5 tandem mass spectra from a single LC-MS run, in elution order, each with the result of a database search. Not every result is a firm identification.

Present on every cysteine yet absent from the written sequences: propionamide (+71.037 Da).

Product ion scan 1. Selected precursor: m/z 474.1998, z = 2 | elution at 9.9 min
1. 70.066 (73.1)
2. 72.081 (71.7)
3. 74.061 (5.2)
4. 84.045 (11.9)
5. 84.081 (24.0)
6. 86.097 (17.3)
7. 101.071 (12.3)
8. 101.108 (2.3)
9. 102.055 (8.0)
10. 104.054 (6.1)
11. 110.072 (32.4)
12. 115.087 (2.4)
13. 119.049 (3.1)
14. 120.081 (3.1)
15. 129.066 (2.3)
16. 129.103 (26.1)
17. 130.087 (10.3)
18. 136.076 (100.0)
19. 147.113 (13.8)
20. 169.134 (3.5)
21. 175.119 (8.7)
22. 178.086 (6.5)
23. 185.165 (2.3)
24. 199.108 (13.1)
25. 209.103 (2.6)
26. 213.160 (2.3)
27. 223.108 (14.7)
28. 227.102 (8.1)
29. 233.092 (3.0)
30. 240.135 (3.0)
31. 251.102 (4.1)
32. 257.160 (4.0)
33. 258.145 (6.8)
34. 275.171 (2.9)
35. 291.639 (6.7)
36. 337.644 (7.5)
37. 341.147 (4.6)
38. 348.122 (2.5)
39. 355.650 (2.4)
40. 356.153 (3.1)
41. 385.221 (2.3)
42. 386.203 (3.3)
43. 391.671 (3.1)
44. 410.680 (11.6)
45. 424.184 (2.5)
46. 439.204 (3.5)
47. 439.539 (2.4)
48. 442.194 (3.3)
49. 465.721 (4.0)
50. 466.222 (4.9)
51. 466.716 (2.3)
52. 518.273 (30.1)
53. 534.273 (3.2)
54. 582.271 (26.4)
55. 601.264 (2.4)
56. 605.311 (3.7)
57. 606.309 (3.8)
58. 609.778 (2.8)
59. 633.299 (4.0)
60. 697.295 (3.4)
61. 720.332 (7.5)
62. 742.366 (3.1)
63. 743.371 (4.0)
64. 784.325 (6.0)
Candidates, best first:
1) YSDPM[Oxidation]YR (55%)
Labelled peaks:
1. 70.066 (73.1) = imm P
2. 72.081 (71.7) = n/a
3. 74.061 (5.2) = n/a
4. 84.045 (11.9) = n/a
5. 84.081 (24.0) = n/a
6. 86.097 (17.3) = n/a
7. 101.071 (12.3) = n/a
8. 101.108 (2.3) = n/a
9. 102.055 (8.0) = n/a
10. 104.054 (6.1) = imm M
11. 110.072 (32.4) = n/a
12. 115.087 (2.4) = n/a
13. 119.049 (3.1) = n/a
14. 120.081 (3.1) = n/a
15. 129.066 (2.3) = n/a
16. 129.103 (26.1) = n/a
17. 130.087 (10.3) = n/a
18. 136.076 (100.0) = imm Y
19. 147.113 (13.8) = n/a
20. 169.134 (3.5) = n/a
21. 175.119 (8.7) = y1
22. 178.086 (6.5) = n/a
23. 185.165 (2.3) = n/a
24. 199.108 (13.1) = n/a
25. 209.103 (2.6) = n/a
26. 213.160 (2.3) = n/a
27. 223.108 (14.7) = a2
28. 227.102 (8.1) = n/a
29. 233.092 (3.0) = b2-H2O
30. 240.135 (3.0) = n/a
31. 251.102 (4.1) = b2
32. 257.160 (4.0) = n/a
33. 258.145 (6.8) = n/a
34. 275.171 (2.9) = n/a
35. 291.639 (6.7) = y4++
36. 337.644 (7.5) = n/a
37. 341.147 (4.6) = n/a
38. 348.122 (2.5) = b3-H2O
39. 355.650 (2.4) = n/a
40. 356.153 (3.1) = n/a
41. 385.221 (2.3) = n/a
42. 386.203 (3.3) = n/a
43. 391.671 (3.1) = n/a
44. 410.680 (11.6) = n/a
45. 424.184 (2.5) = n/a
46. 439.204 (3.5) = n/a
47. 439.539 (2.4) = n/a
48. 442.194 (3.3) = n/a
49. 465.721 (4.0) = n/a
50. 466.222 (4.9) = n/a
51. 466.716 (2.3) = n/a
52. 518.273 (30.1) = y4-CH4SO
53. 534.273 (3.2) = n/a
54. 582.271 (26.4) = y4
55. 601.264 (2.4) = n/a
56. 605.311 (3.7) = n/a
57. 606.309 (3.8) = n/a
58. 609.778 (2.8) = n/a
59. 633.299 (4.0) = y5-CH4SO
60. 697.295 (3.4) = y5
61. 720.332 (7.5) = y6-CH4SO
62. 742.366 (3.1) = n/a
63. 743.371 (4.0) = n/a
64. 784.325 (6.0) = y6

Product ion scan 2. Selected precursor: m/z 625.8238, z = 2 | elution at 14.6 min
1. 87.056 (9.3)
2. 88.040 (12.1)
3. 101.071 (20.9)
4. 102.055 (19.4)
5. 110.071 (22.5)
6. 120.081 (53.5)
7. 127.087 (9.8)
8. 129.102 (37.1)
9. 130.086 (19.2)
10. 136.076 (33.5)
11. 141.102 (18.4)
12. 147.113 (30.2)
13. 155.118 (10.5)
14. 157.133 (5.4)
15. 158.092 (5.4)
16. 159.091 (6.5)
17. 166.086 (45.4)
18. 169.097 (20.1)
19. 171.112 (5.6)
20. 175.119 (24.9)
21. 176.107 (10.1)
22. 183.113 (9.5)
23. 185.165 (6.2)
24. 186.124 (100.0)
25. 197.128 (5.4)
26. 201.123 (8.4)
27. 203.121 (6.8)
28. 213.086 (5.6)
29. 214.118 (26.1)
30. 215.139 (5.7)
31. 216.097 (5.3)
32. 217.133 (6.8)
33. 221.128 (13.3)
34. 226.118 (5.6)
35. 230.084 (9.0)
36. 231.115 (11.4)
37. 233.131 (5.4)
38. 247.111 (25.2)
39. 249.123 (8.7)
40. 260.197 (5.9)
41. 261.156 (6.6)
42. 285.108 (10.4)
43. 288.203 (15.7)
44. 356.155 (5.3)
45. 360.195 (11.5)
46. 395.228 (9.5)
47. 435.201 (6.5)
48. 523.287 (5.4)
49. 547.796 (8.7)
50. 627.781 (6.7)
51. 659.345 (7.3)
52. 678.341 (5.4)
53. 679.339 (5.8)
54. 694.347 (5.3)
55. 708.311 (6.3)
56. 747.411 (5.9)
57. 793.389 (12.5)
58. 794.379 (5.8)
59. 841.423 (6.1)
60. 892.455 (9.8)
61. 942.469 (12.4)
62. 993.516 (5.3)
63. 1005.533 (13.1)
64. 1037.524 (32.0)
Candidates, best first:
1) NVGS[Formyl]QTLQTFK (25%)
2) NVGSQT[Formyl]LQTFK (10%)
Too few site-determining ions to place the modification firmly.
Labelled peaks (best match):
1. 87.056 (9.3) = a1
2. 88.040 (12.1) = n/a
3. 101.071 (20.9) = imm Q
4. 102.055 (19.4) = n/a
5. 110.071 (22.5) = n/a
6. 120.081 (53.5) = imm F
7. 127.087 (9.8) = n/a
8. 129.102 (37.1) = y1-H2O
9. 130.086 (19.2) = y1-NH3
10. 136.076 (33.5) = n/a
11. 141.102 (18.4) = n/a
12. 147.113 (30.2) = y1
13. 155.118 (10.5) = n/a
14. 157.133 (5.4) = n/a
15. 158.092 (5.4) = n/a
16. 159.091 (6.5) = n/a
17. 166.086 (45.4) = n/a
18. 169.097 (20.1) = n/a
19. 171.112 (5.6) = n/a
20. 175.119 (24.9) = n/a
21. 176.107 (10.1) = n/a
22. 183.113 (9.5) = n/a
23. 185.165 (6.2) = n/a
24. 186.124 (100.0) = a2
25. 197.128 (5.4) = n/a
26. 201.123 (8.4) = n/a
27. 203.121 (6.8) = n/a
28. 213.086 (5.6) = n/a
29. 214.118 (26.1) = b2
30. 215.139 (5.7) = n/a
31. 216.097 (5.3) = n/a
32. 217.133 (6.8) = n/a
33. 221.128 (13.3) = n/a
34. 226.118 (5.6) = n/a
35. 230.084 (9.0) = n/a
36. 231.115 (11.4) = n/a
37. 233.131 (5.4) = n/a
38. 247.111 (25.2) = n/a
39. 249.123 (8.7) = n/a
40. 260.197 (5.9) = n/a
41. 261.156 (6.6) = n/a
42. 285.108 (10.4) = n/a
43. 288.203 (15.7) = n/a
44. 356.155 (5.3) = n/a
45. 360.195 (11.5) = n/a
46. 395.228 (9.5) = y3
47. 435.201 (6.5) = n/a
48. 523.287 (5.4) = y4
49. 547.796 (8.7) = n/a
50. 627.781 (6.7) = n/a
51. 659.345 (7.3) = n/a
52. 678.341 (5.4) = n/a
53. 679.339 (5.8) = n/a
54. 694.347 (5.3) = n/a
55. 708.311 (6.3) = n/a
56. 747.411 (5.9) = n/a
57. 793.389 (12.5) = n/a
58. 794.379 (5.8) = n/a
59. 841.423 (6.1) = n/a
60. 892.455 (9.8) = n/a
61. 942.469 (12.4) = n/a
62. 993.516 (5.3) = n/a
63. 1005.533 (13.1) = n/a
64. 1037.524 (32.0) = y9

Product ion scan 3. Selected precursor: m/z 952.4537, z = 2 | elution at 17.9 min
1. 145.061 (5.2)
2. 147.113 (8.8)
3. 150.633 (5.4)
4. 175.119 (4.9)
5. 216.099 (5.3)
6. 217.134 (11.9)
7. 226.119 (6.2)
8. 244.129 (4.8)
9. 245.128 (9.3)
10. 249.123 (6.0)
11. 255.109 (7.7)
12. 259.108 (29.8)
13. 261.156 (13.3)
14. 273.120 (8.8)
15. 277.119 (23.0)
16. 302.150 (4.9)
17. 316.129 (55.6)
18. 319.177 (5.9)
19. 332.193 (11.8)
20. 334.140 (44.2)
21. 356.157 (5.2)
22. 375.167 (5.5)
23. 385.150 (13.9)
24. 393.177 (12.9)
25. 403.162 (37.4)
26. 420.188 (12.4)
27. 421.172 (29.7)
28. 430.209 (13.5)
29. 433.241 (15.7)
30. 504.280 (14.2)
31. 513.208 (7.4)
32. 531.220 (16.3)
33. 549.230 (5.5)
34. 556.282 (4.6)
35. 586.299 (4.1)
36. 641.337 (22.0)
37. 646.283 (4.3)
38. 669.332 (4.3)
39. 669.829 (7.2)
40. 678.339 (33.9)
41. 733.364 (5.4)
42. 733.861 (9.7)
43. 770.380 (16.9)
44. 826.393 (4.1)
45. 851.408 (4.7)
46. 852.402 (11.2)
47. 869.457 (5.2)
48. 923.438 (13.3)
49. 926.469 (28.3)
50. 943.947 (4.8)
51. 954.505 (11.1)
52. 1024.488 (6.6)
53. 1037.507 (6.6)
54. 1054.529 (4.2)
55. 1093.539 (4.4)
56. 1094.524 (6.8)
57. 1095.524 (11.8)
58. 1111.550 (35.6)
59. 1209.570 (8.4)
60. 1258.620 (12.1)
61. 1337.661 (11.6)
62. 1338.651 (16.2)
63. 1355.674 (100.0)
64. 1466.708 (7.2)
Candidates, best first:
1) [Formyl]-FTGSQPFGQGVEHATANK (85%)
PTMs: formylation on the N-terminus
Molecular formula: C83H122N24O28
Residues whose order the peaks leave open: F1-T2
Labelled peaks:
1. 145.061 (5.2) = GS internal
2. 147.113 (8.8) = y1
3. 150.633 (5.4) = n/a
4. 175.119 (4.9) = n/a
5. 216.099 (5.3) = SQ internal
6. 217.134 (11.9) = PF-CO internal
7. 226.119 (6.2) = QP internal
8. 244.129 (4.8) = y2-NH3
9. 245.128 (9.3) = PF internal
10. 249.123 (6.0) = a2
11. 255.109 (7.7) = GSQ-H2O internal
12. 259.108 (29.8) = b2-H2O
13. 261.156 (13.3) = y2
14. 273.120 (8.8) = GSQ internal
15. 277.119 (23.0) = b2
16. 302.150 (4.9) = PFG internal
17. 316.129 (55.6) = b3-H2O
18. 319.177 (5.9) = n/a
19. 332.193 (11.8) = y3
20. 334.140 (44.2) = b3
21. 356.157 (5.2) = n/a
22. 375.167 (5.5) = n/a
23. 385.150 (13.9) = n/a
24. 393.177 (12.9) = a4
25. 403.162 (37.4) = b4-H2O
26. 420.188 (12.4) = n/a
27. 421.172 (29.7) = b4
28. 430.209 (13.5) = QPFG internal
29. 433.241 (15.7) = y4
30. 504.280 (14.2) = y5
31. 513.208 (7.4) = n/a
32. 531.220 (16.3) = b5-H2O
33. 549.230 (5.5) = b5
34. 556.282 (4.6) = y11++
35. 586.299 (4.1) = PFGQGV internal
36. 641.337 (22.0) = y6
37. 646.283 (4.3) = b6
38. 669.332 (4.3) = y13-H2O++
39. 669.829 (7.2) = y13-NH3++
40. 678.339 (33.9) = y13++
41. 733.364 (5.4) = y14-H2O++
42. 733.861 (9.7) = y14-NH3++
43. 770.380 (16.9) = y7
44. 826.393 (4.1) = n/a
45. 851.408 (4.7) = n/a
46. 852.402 (11.2) = n/a
47. 869.457 (5.2) = y8
48. 923.438 (13.3) = n/a
49. 926.469 (28.3) = y9
50. 943.947 (4.8) = precursor-NH3++
51. 954.505 (11.1) = n/a
52. 1024.488 (6.6) = n/a
53. 1037.507 (6.6) = y10-NH3
54. 1054.529 (4.2) = y10
55. 1093.539 (4.4) = y11-H2O
56. 1094.524 (6.8) = y11-NH3
57. 1095.524 (11.8) = n/a
58. 1111.550 (35.6) = y11
59. 1209.570 (8.4) = n/a
60. 1258.620 (12.1) = y12
61. 1337.661 (11.6) = y13-H2O
62. 1338.651 (16.2) = y13-NH3
63. 1355.674 (100.0) = y13
64. 1466.708 (7.2) = y14-NH3

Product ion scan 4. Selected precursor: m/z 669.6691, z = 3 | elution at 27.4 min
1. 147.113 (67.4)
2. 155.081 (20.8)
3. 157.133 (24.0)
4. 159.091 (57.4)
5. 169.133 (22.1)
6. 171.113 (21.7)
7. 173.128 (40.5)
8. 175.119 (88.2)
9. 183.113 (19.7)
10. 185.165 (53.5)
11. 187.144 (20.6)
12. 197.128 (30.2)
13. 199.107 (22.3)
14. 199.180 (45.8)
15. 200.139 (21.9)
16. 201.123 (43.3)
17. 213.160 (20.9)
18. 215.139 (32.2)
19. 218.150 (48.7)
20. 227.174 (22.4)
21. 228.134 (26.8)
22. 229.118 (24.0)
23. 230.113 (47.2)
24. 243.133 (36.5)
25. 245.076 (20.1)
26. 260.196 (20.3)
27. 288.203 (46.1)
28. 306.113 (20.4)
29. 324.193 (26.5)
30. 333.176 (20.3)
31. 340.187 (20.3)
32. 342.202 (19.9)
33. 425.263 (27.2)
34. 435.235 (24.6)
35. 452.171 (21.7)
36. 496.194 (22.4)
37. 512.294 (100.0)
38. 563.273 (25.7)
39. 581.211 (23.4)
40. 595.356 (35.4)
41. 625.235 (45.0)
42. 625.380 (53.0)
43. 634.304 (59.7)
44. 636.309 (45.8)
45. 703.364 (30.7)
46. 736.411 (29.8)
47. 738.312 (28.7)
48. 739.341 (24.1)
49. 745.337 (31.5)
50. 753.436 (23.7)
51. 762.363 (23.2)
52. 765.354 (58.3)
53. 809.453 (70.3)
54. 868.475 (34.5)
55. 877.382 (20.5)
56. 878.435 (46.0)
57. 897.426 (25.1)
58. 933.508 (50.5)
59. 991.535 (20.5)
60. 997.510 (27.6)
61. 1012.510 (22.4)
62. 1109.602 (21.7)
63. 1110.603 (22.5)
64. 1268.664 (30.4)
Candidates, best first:
1) [Formyl]-ISIEMHGTLEDQLSHLR (55%)
2) IS[Formyl]IEMHGTLEDQLSHLR (20%)
Too few site-determining ions to place the modification firmly.
Labelled peaks (best match):
1. 147.113 (67.4) = n/a
2. 155.081 (20.8) = n/a
3. 157.133 (24.0) = n/a
4. 159.091 (57.4) = n/a
5. 169.133 (22.1) = n/a
6. 171.113 (21.7) = n/a
7. 173.128 (40.5) = n/a
8. 175.119 (88.2) = y1
9. 183.113 (19.7) = n/a
10. 185.165 (53.5) = n/a
11. 187.144 (20.6) = n/a
12. 197.128 (30.2) = n/a
13. 199.107 (22.3) = n/a
14. 199.180 (45.8) = n/a
15. 200.139 (21.9) = n/a
16. 201.123 (43.3) = a2
17. 213.160 (20.9) = n/a
18. 215.139 (32.2) = n/a
19. 218.150 (48.7) = n/a
20. 227.174 (22.4) = n/a
21. 228.134 (26.8) = n/a
22. 229.118 (24.0) = b2
23. 230.113 (47.2) = n/a
24. 243.133 (36.5) = n/a
25. 245.076 (20.1) = n/a
26. 260.196 (20.3) = n/a
27. 288.203 (46.1) = y2
28. 306.113 (20.4) = n/a
29. 324.193 (26.5) = b3-H2O
30. 333.176 (20.3) = n/a
31. 340.187 (20.3) = n/a
32. 342.202 (19.9) = b3
33. 425.263 (27.2) = y3
34. 435.235 (24.6) = n/a
35. 452.171 (21.7) = n/a
36. 496.194 (22.4) = n/a
37. 512.294 (100.0) = y4
38. 563.273 (25.7) = n/a
39. 581.211 (23.4) = n/a
40. 595.356 (35.4) = n/a
41. 625.235 (45.0) = n/a
42. 625.380 (53.0) = y5
43. 634.304 (59.7) = n/a
44. 636.309 (45.8) = n/a
45. 703.364 (30.7) = y12++
46. 736.411 (29.8) = y6-NH3
47. 738.312 (28.7) = n/a
48. 739.341 (24.1) = b6
49. 745.337 (31.5) = n/a
50. 753.436 (23.7) = y6
51. 762.363 (23.2) = n/a
52. 765.354 (58.3) = n/a
53. 809.453 (70.3) = n/a
54. 868.475 (34.5) = y7
55. 877.382 (20.5) = n/a
56. 878.435 (46.0) = n/a
57. 897.426 (25.1) = b8
58. 933.508 (50.5) = n/a
59. 991.535 (20.5) = n/a
60. 997.510 (27.6) = y8
61. 1012.510 (22.4) = n/a
62. 1109.602 (21.7) = n/a
63. 1110.603 (22.5) = y9
64. 1268.664 (30.4) = y11

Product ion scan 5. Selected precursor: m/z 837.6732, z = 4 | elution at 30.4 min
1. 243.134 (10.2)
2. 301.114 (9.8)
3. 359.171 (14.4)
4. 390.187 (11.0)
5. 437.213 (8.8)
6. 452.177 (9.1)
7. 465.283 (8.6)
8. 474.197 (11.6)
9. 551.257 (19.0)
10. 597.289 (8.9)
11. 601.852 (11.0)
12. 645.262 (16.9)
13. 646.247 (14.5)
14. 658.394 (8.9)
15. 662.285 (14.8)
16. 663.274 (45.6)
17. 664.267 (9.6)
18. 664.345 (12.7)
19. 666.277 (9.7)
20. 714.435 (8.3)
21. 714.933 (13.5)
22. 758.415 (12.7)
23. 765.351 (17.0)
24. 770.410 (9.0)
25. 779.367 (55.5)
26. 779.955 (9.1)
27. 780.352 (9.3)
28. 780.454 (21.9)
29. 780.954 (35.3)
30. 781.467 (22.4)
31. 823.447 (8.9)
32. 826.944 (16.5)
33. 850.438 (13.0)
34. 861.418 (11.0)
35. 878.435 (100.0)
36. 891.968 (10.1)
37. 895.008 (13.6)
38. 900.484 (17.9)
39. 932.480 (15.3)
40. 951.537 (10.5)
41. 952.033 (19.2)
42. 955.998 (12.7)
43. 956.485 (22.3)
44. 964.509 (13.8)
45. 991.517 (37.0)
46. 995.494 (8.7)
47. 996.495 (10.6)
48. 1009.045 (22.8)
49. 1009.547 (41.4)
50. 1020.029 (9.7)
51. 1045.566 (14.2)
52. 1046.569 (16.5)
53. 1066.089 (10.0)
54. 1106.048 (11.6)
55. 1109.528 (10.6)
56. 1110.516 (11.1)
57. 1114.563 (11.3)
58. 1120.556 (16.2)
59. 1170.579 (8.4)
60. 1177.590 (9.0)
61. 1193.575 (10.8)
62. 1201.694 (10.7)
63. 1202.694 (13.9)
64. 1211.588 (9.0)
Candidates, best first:
1) IITHPNFNGNTLDNDIMLIKLSSPATLNSR, carrying a calcium ion in place of two protons (+37.947 Da) at an undetermined site (40%)
Labelled peaks:
1. 243.134 (10.2) = n/a
2. 301.114 (9.8) = n/a
3. 359.171 (14.4) = y3-NH3
4. 390.187 (11.0) = n/a
5. 437.213 (8.8) = n/a
6. 452.177 (9.1) = n/a
7. 465.283 (8.6) = b4
8. 474.197 (11.6) = n/a
9. 551.257 (19.0) = n/a
10. 597.289 (8.9) = n/a
11. 601.852 (11.0) = n/a
12. 645.262 (16.9) = n/a
13. 646.247 (14.5) = n/a
14. 658.394 (8.9) = n/a
15. 662.285 (14.8) = n/a
16. 663.274 (45.6) = n/a
17. 664.267 (9.6) = n/a
18. 664.345 (12.7) = n/a
19. 666.277 (9.7) = n/a
20. 714.435 (8.3) = n/a
21. 714.933 (13.5) = n/a
22. 758.415 (12.7) = y7
23. 765.351 (17.0) = n/a
24. 770.410 (9.0) = n/a
25. 779.367 (55.5) = n/a
26. 779.955 (9.1) = n/a
27. 780.352 (9.3) = n/a
28. 780.454 (21.9) = n/a
29. 780.954 (35.3) = n/a
30. 781.467 (22.4) = n/a
31. 823.447 (8.9) = b7
32. 826.944 (16.5) = n/a
33. 850.438 (13.0) = n/a
34. 861.418 (11.0) = n/a
35. 878.435 (100.0) = n/a
36. 891.968 (10.1) = n/a
37. 895.008 (13.6) = n/a
38. 900.484 (17.9) = n/a
39. 932.480 (15.3) = y9
40. 951.537 (10.5) = n/a
41. 952.033 (19.2) = n/a
42. 955.998 (12.7) = y17++
43. 956.485 (22.3) = n/a
44. 964.509 (13.8) = n/a
45. 991.517 (37.0) = n/a
46. 995.494 (8.7) = n/a
47. 996.495 (10.6) = n/a
48. 1009.045 (22.8) = n/a
49. 1009.547 (41.4) = n/a
50. 1020.029 (9.7) = n/a
51. 1045.566 (14.2) = y10
52. 1046.569 (16.5) = y10 13C
53. 1066.089 (10.0) = n/a
54. 1106.048 (11.6) = n/a
55. 1109.528 (10.6) = n/a
56. 1110.516 (11.1) = n/a
57. 1114.563 (11.3) = n/a
58. 1120.556 (16.2) = n/a
59. 1170.579 (8.4) = n/a
60. 1177.590 (9.0) = y21++
61. 1193.575 (10.8) = n/a
62. 1201.694 (10.7) = n/a
63. 1202.694 (13.9) = n/a
64. 1211.588 (9.0) = n/a

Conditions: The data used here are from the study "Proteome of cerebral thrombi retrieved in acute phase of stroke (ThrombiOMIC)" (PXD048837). Source species: Homo sapiens. Conditions of this sample: material: cerebral thrombus; clinical group: acute ischemic stroke with large vessel occlusion; treatment: mechanical thrombectomy; extract: gel portion 130-40 kDa, in-gel tryptic digest. Proteins were digested with trypsin. Instrument used: Q Exactive. Fragmentation used: HCD.